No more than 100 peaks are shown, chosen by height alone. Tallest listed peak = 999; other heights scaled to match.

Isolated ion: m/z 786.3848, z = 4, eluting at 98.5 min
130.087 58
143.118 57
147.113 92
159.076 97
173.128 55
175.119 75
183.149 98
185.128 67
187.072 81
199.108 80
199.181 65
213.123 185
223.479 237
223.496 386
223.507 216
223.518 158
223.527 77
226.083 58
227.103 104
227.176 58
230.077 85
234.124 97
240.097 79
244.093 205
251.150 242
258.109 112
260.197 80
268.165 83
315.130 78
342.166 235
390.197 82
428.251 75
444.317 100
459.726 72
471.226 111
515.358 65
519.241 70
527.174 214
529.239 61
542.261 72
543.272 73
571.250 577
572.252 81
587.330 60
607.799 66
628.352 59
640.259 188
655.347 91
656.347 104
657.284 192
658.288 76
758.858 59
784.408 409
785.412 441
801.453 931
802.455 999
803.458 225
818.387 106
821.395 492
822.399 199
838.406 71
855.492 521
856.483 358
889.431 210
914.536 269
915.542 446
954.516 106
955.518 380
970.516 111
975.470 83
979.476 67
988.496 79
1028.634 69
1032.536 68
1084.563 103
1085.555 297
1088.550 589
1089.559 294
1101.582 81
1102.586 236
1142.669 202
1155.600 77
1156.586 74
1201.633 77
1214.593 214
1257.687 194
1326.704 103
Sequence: NQEPHTNGPVLDDVLLADPEVADAIENEK (90%)
Calculated mass: 3141.5102 Da
Error: -0.0 ppm
Matched intensity: 8%
Protein's organism: Cajanus cajan
Observed mass: 3141.510 Da
Residues whose order the peaks leave open: N1-P9, V10-V14, L15-D18, P19-E20, D23-I25, N27-E28
Peak annotations:
ion	m/z
y1	147.113
y3	390.197
y4	519.241
y7	818.387
y8	889.431
y9	988.496
y11	1214.593
y11²⁺	607.799
y20²⁺	1084.563
b14²⁺	758.858
y1-NH3	130.087
b2-NH3	226.083
b10-NH3²⁺	529.239

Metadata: Taxon: Cajanus cajan. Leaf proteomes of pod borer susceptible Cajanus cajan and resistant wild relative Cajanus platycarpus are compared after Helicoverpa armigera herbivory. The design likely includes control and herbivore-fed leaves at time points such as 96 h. Leaf protein extraction, FASP digestion with trypsin, C18 stage-tip cleanup, LC-MS/MS on Q Exactive HF. Sample conditions: material: leaf. Peptides were produced with trypsin as the protease. MS used: Q Exactive HF.